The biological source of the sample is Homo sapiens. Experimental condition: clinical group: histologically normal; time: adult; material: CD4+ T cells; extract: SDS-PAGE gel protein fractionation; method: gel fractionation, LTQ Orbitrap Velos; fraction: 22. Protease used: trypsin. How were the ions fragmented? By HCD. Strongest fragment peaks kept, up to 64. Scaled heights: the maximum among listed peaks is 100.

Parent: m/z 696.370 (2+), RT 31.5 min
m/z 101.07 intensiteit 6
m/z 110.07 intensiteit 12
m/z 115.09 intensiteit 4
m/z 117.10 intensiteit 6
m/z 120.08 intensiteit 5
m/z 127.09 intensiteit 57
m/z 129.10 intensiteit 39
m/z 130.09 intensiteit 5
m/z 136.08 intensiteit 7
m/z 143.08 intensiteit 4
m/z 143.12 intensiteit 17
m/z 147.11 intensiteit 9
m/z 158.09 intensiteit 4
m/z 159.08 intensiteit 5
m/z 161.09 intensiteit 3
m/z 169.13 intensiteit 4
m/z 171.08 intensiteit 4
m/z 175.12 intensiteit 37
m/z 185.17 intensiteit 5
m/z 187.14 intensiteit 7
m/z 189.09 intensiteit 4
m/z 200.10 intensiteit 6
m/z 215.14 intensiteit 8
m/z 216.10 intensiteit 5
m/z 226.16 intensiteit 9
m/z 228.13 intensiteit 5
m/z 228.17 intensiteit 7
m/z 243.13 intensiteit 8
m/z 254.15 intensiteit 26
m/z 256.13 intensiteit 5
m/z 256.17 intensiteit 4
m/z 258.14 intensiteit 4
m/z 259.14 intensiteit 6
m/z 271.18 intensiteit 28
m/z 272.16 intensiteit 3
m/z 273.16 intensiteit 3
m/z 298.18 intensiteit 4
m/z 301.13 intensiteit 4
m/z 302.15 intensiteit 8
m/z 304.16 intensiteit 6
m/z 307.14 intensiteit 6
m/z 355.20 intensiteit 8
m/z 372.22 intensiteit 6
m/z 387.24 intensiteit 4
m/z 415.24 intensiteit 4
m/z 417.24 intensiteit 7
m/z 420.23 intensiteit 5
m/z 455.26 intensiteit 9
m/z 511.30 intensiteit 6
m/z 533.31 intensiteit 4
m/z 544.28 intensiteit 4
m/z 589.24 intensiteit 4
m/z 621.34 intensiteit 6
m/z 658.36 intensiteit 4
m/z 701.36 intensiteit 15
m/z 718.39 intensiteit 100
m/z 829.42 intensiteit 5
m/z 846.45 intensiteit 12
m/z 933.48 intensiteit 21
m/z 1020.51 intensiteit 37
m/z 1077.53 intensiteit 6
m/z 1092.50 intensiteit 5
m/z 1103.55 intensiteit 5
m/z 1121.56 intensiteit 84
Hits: {"[Carbamyl]-VKTSSQPGFLER": "secure"}
Modified residues: carbamylation on the N-terminus | Monoisotopic mass: 1390.7205 Da | Explained intensity: 63% | Bond coverage: 10 of 11 | Protein's organism: Homo sapiens | Neutral mass: 1390.725 Da | Order not fixed by the main ion series: G8-F9
Matched peaks:
101.07,immonium Q
115.09,a1+
120.08,immonium F
143.08,b1+
158.09,y1-NH3+
161.09,int(TS-CO)
171.08,int(TS-H2O)
175.12,y1+
189.09,int(TS)
215.14,int(LE-CO)
216.10,int(SQ)
243.13,int(LE)
254.15,b2-NH3+
271.18,b2+
302.15,int(PGF)
304.16,y2+
355.20,b3-NH3+
372.22,b3+
415.24,int(PGFL)
417.24,y3+
544.28,int(PGFLE)
621.34,y5+
701.36,y6-NH3+
718.39,y6+
829.42,y7-NH3+
846.45,y7+
933.48,y8+
1020.51,y9+
1103.55,y10-H2O+
1121.56,y10+